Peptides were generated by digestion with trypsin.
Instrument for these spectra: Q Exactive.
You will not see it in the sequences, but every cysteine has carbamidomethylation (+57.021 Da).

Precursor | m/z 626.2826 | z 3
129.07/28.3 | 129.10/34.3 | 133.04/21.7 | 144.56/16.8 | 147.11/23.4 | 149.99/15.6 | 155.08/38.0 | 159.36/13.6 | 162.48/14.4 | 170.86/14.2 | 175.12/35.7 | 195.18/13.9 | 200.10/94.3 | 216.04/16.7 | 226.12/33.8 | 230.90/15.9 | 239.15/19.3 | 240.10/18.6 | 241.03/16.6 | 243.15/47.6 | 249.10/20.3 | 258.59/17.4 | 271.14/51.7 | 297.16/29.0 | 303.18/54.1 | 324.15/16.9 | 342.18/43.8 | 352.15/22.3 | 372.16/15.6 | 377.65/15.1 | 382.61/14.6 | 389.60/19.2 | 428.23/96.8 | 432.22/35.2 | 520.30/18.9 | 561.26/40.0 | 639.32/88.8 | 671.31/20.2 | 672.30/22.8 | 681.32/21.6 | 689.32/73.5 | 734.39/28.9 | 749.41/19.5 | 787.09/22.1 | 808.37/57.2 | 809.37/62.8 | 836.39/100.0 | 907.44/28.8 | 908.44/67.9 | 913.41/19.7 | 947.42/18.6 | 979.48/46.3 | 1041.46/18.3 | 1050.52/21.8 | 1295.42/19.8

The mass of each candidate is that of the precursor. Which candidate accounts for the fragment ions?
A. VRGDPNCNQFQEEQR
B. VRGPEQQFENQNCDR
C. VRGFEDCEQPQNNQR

A (VRGDPNCNQFQEEQR). The b and y ion matches total 10 for A, 1 for B and 2 for C.

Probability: 99%
Peak identities:
| m/z | ion |
|---|---|
| 133.04 | C(cam) immonium |
| 175.12 | y1 |
| 239.15 | b2-NH3 |
| 303.18 | y2 |
| 428.23 | b4 |
| 432.22 | y3 |
| 561.26 | y4 |
| 639.32 | b6 |
| 671.31 | y5-H2O |
| 672.30 | y5-NH3 |
| 689.32 | y5 |
| 836.39 | y6 |
| 913.41 | b8 |
| 947.42 | y7-NH3 |
| 1041.46 | b9 |